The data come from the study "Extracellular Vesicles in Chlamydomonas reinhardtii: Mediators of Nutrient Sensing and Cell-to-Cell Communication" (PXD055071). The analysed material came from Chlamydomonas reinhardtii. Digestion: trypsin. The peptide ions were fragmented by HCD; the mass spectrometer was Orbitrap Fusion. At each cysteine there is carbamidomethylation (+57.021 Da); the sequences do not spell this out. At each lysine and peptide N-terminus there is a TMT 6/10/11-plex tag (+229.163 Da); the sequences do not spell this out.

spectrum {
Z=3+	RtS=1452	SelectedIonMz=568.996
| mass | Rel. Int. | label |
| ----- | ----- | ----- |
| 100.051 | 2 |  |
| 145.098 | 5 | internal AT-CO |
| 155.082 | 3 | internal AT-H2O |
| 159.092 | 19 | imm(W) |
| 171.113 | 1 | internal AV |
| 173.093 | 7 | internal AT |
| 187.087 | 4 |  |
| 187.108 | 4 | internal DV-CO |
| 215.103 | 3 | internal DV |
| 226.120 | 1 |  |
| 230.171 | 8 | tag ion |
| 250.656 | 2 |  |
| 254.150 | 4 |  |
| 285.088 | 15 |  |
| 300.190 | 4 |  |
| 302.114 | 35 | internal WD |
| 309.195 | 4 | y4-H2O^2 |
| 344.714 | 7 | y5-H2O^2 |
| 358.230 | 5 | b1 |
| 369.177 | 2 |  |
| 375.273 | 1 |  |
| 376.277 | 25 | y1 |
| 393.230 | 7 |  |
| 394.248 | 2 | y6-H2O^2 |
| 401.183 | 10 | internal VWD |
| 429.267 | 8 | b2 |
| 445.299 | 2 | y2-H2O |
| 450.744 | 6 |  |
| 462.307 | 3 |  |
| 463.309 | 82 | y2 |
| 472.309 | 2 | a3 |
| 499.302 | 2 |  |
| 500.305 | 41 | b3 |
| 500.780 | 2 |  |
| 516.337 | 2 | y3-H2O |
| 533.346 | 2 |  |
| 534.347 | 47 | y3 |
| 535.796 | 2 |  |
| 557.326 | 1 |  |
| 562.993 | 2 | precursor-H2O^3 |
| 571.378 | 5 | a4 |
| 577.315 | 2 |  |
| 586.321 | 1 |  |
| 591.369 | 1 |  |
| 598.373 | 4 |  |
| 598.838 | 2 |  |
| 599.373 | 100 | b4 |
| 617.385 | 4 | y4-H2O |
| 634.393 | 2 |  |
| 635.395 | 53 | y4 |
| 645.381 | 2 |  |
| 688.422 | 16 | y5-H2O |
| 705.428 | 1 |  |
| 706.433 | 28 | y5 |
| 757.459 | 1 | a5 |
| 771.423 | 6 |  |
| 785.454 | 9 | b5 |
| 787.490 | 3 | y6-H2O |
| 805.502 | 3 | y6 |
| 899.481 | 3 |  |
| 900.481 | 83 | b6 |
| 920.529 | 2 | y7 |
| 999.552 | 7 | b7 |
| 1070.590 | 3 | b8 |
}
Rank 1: QAAVWDVATASK [99%]
Modifications: only the fixed ones; Formula: C71[13C]8H127N17[15N]2O22; Theoretical neutral mass: 1703.9612 Da; Explained intensity: 89%; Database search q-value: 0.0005; Protein: Ion transport domain-containing protein (CHLRE_10g434600v5, A0A2K3DA34); Protein positions: 633-644; Species: Chlamydomonas reinhardtii